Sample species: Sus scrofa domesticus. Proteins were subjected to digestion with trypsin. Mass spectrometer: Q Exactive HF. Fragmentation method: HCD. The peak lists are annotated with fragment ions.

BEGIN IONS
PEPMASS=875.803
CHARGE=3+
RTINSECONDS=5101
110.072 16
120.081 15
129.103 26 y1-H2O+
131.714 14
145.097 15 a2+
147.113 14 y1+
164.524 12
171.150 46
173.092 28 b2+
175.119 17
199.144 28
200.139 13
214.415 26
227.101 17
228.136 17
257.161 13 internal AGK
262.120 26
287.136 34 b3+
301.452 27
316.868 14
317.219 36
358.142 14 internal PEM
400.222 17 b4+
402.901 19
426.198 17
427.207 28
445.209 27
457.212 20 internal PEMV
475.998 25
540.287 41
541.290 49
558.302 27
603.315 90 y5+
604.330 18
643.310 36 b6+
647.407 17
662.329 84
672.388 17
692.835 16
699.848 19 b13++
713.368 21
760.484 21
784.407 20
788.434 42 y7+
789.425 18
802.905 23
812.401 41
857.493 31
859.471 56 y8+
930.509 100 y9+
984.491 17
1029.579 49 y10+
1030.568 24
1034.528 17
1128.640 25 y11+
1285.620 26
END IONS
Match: TANLNEEVNKGDIVVVAAGKPEMVK
Est. probability: 99%
Not ruled out: none found
Modifications: none; Molecular formula: C113H193N31O38S; Intensity explained: 38%; Measured neutral mass: 2624.387 Da; Order not fixed by the main ion series: T1-A2, N5-E6, E7-I13, G19-K20, P21-V24